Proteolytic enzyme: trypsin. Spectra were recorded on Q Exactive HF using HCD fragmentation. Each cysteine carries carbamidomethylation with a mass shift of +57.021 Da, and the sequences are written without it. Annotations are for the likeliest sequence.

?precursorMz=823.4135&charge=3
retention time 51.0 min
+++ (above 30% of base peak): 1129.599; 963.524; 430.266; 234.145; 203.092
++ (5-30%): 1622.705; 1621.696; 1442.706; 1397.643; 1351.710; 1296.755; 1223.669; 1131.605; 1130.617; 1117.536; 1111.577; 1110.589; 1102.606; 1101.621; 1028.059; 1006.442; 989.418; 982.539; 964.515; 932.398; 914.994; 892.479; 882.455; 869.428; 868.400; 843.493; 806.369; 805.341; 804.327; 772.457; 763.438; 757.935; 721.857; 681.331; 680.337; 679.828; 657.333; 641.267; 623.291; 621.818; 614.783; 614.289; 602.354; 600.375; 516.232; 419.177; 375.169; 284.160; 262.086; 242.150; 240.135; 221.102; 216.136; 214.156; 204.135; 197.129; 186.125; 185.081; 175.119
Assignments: y2 +SK (234.145); y4 +PV (430.266); y6 +GL (600.375); y7 +Y (763.438); y8 +E (892.479); y9 +A (963.524); y10 +F (1110.589); y11 +L (1223.669); y12 +Q (1351.710); b2 +M[Oxidation]N (262.086); b3 +L (375.169); b5 +HE (641.267); b6 +Y (804.327); b7 +Q (932.398); b8 +G (989.418); b10++ +KQ (623.291); b11++ +L (679.828); y2-H2O (216.136); b7-CH4SO (868.400); b10-H2O++ (614.289); b10-NH3++ (614.783); int. GK (186.125); int. PV (197.129); int. QL-CO (214.156); int. QL (242.150); int. PVS (284.160)
Interpretation: M[Oxidation]NLHEYQGKQLFAEYGLPVSK (confidence 99%)
PTMs: oxidation on M1
Monoisotopic mass: 2467.2206 Da
Cleavages seen: 15 of 20
Precursor neutral mass: 2467.219 Da
Residues whose order the peaks leave open: M1-N2, H4-E5, G16-L17, P18-V19, S20-K21